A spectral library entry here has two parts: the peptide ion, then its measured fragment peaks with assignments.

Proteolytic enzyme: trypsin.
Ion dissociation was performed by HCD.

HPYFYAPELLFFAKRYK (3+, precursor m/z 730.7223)
159.091[6]
175.118[8]
199.107[6] (internal PE-CO)
203.102[5]
204.087[10]
227.102[19] (internal PE)
233.128[17] (internal PY-CO)
233.164[5]
235.118[49] (b2)
261.123[13] (internal PY)
283.143[13] (internal YF-CO)
295.143[6] (internal FF)
311.138[10] (internal YF)
340.186[11] (internal PEL)
366.139[5]
380.170[21] (b3-H2O)
390.246[5]
398.185[6] (b3)
408.190[9] (internal PYF)
412.184[6]
461.719[5]
466.276[7] (y3)
480.275[6] (y7^2+)
537.313[6]
545.247[6] (b4)
594.372[7] (y4)
598.834[5]
626.567[39]
626.818[37]
642.290[5] (internal PYFYA)
665.407[19] (y5)
672.836[5]
685.034[18] (y16^3+)
688.358[7]
705.385[5]
706.408[8] (y11^2+)
718.712[5]
724.718[66] (precursor-H2O^3+)
725.052[100] (precursor-NH3^3+)
728.908[5]
741.926[5] (y12^2+)
761.339[12] (b6-H2O)
779.347[14] (b6)
812.475[27] (y6)
818.469[6]
823.451[5] (y13^2+)
831.456[7]
835.085[13]
874.462[5]
876.362[5]
896.988[7] (y14^2+)
959.432[5]
959.544[34] (y7)
978.521[16] (y15^2+)
979.025[22] (y15^2+ 13C)
987.435[16] (b8-H2O)
1005.446[12] (b8)
1027.047[11] (y16^2+)
1072.631[13] (y8)
1100.523[7] (b9-H2O)
1110.459[6]
1118.531[9] (b9)
1213.599[5] (b10-H2O)
1411.812[17] (y11)
Est. probability: 99%

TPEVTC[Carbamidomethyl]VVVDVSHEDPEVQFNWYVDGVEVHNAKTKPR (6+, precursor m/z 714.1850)
159.091[75] (immonium W)
175.119[15] (y1)
199.108[25] (b2)
201.123[16] (internal VT)
227.102[37] (internal PE)
235.144[16]
262.118[25] (internal FN)
272.124[15] (internal VDG)
272.171[17] (y2)
273.134[17]
326.171[23] (internal PEV)
328.150[34] (b3)
427.218[29] (b4)
443.720[20]
476.276[24] (y8^2+)
501.313[15] (y4)
528.266[15] (b5)
571.639[26] (y15^3+)
590.331[28] (y10^2+)
597.560[17]
597.811[17]
633.667[27] (y16^3+)
668.375[61] (y12^2+)
671.680[30] (y17^3+)
680.335[16]
683.263[15]
688.295[38] (b6)
700.446[24] (y6)
711.347[29] (precursor-NH3^6+)
711.512[26] (precursor-NH3^6+ 13C)
711.679[56] (precursor-NH3^6+ 13C2)
720.702[52] (y18^3+)
725.889[98] (y13^2+)
757.386[18]
763.387[37] (y19^3+)
775.424[74] (y14^2+)
782.328[22]
787.363[67] (b7)
796.412[16] (y20^3+)
814.486[32] (y7)
824.897[36]
825.157[20]
834.378[41] (b15^2+)
845.161[22]
845.407[21]
845.661[28]
849.414[37]
849.666[50]
849.917[74]
856.956[78] (y15^2+)
874.683[27]
881.390[16]
886.432[26] (b8)
947.427[100] (b17^2+)
949.999[25] (y16^2+)
951.547[40] (y8)
996.957[21] (b18^2+)
1007.015[16] (y17^2+)
1008.415[25]
1050.614[16] (y9)
1060.993[22] (b19^2+)
1080.545[14] (y18^2+)
1107.500[18]
1179.652[14] (y10)
Est. probability: 99%